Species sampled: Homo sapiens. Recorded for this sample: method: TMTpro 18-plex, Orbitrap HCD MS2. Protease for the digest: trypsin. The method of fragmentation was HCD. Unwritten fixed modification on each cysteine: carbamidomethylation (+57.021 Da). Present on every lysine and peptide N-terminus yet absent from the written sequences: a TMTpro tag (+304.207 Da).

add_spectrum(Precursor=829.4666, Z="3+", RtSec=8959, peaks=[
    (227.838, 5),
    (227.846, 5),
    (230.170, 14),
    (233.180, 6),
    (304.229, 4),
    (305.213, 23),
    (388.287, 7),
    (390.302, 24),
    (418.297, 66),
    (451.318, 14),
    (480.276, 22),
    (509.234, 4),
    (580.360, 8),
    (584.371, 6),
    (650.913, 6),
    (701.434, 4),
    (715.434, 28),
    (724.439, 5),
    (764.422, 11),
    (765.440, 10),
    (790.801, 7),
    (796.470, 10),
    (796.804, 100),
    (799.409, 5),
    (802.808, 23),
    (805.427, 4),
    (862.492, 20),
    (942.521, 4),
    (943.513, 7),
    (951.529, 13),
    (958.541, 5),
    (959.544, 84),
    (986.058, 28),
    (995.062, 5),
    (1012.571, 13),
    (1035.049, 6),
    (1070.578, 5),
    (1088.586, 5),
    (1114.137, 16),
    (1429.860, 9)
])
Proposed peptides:
- LPS[Phospho]LGNKEPPGQEK	99%
Intensity explained: 75%
Bond coverage: 7 of 13
Protein match: Cystine/glutamate transporter (SLC7A11, Q9UPY5)
Residues: 24-37
Organism: Homo sapiens
Precursor neutral mass: 2485.378 Da
Residues the ladder does not order: P2-K7, G11-Q12
Peaks accounted for: [(305.213, "intact tag"), (390.302, "a1"), (418.297, "b1"), (451.318, "y1"), (480.276, "y6(2+)"), (509.234, "internal PPGQE"), (580.360, "y2"), (584.371, "b3-H3PO4"), (650.913, "b7-H3PO4(2+)"), (715.434, "b8-H3PO4(2+)"), (764.422, "b8(2+)"), (765.440, "y4"), (796.804, "precursor-H3PO4(3+)"), (862.492, "y5"), (942.521, "y6-NH3"), (959.544, "y6"), (986.058, "y13-H3PO4(2+)"), (1035.049, "y13(2+)"), (1070.578, "y7-H2O"), (1088.586, "y7"), (1429.860, "b8-H3PO4")]